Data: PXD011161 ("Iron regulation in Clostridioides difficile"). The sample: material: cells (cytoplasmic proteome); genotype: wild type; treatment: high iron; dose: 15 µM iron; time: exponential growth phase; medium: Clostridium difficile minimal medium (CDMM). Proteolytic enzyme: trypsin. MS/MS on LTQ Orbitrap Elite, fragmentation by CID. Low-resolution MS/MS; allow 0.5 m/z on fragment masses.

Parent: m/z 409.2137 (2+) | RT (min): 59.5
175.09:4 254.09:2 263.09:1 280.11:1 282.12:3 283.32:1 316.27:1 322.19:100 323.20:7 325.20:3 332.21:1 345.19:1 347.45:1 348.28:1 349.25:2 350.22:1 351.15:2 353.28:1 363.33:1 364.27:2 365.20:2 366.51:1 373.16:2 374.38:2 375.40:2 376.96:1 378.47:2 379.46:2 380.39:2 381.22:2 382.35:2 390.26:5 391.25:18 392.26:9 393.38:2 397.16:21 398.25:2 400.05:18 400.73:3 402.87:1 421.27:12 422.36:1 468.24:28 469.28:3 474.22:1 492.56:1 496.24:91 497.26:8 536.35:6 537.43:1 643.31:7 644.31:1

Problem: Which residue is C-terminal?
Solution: Arginine, symbol R.

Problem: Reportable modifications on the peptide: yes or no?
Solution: Yes, record cyclisation to pyroglutamate on the N-terminus.

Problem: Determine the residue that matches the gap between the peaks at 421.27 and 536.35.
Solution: Between the peaks lies a gap of 115.08, matching aspartate (D), for which the residue mass is 115.03.

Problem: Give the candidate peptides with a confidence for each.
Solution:
- [Gln->pyro-Glu]-QGIDVFR: 0.99

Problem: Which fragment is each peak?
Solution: 322.19 -> y2, 496.24 -> b5, 468.24 -> a5, 397.16 -> b4, 400.05 -> precursor-H2O(2+), 421.27 -> y3, 497.26 -> b5 M+1, 643.31 -> b6, 536.35 -> y4, 175.09 -> y1, 282.12 -> b3, 325.20 -> y5(2+), 254.09 -> a3, 398.25 -> b4 M+1, 644.31 -> b6 M+1, 422.36 -> y3 M+1, 537.43 -> y4 M+1

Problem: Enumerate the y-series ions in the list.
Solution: y1, y2, y3, y4 and y5.

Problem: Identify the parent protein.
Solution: Pyruvate carboxylase (pycA, A0AAX3H520), residues 637 to 643; number of other genes with the same peptide: 1.

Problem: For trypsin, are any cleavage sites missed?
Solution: Count: 0.